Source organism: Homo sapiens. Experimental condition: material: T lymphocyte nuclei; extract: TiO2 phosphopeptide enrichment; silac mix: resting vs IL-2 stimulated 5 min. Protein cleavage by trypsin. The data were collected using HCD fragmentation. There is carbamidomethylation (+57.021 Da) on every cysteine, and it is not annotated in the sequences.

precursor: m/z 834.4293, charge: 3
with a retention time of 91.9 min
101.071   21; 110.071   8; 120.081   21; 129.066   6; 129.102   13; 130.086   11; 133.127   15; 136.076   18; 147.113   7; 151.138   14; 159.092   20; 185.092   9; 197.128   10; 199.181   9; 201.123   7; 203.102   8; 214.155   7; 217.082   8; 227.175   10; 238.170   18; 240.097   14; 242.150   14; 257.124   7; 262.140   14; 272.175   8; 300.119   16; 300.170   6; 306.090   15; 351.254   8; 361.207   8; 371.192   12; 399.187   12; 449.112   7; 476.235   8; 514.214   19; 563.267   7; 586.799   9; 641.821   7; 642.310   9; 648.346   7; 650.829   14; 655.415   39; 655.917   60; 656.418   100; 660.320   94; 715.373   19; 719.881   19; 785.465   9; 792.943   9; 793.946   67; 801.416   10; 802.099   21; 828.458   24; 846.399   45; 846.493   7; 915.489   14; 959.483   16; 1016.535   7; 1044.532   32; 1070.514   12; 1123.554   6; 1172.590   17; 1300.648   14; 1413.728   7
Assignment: TTGARVELSEQQLQLWPSDVDK at M+1, 90%
Elemental formula: C108H174N30O38; Theoretical neutral mass: 2499.2605 Da; Organism: Homo sapiens; Precursor neutral mass: 2500.266 Da (M+1 peak); Order taken from the database: G3-E7
Peak labels:
101.071   21 Q immonium; 110.071   8 ?; 120.081   21 ?; 129.066   6 internal-GA; 129.102   13 y1-H2O; 130.086   11 y1-NH3; 133.127   15 ?; 136.076   18 ?; 147.113   7 y1; 151.138   14 ?; 159.092   20 W immonium; 185.092   9 b2-H2O; 197.128   10 ?; 199.181   9 ?; 201.123   7 internal-LS; 203.102   8 b2; 214.155   7 internal-QL-CO; 217.082   8 internal-SE; 227.175   10 ?; 238.170   18 ?; 240.097   14 ?; 242.150   14 internal-QL; 257.124   7 internal-QQ; 262.140   14 y2; 272.175   8 internal-LW-CO; 300.119   16 internal-PSD; 300.170   6 internal-LW; 306.090   15 ?; 351.254   8 ?; 361.207   8 y3; 371.192   12 ?; 399.187   12 internal-PSDV; 449.112   7 ?; 476.235   8 y4; 514.214   19 internal-PSDVD; 563.267   7 y5; 586.799   9 b11^2; 641.821   7 b12-H2O^2; 642.310   9 y6-H2O; 648.346   7 ?; 650.829   14 b12^2; 655.415   39 ?; 655.917   60 ?; 656.418   100 ?; 660.320   94 y6; 715.373   19 b7; 719.881   19 ?; 785.465   9 ?; 792.943   9 ?; 793.946   67 ?; 801.416   10 ?; 802.099   21 ?; 828.458   24 b8; 846.399   45 y7; 846.493   7 ?; 915.489   14 b9; 959.483   16 y8; 1016.535   7 a10; 1044.532   32 b10; 1070.514   12 y9-NH3; 1123.554   6 ?; 1172.590   17 b11; 1300.648   14 b12; 1413.728   7 b13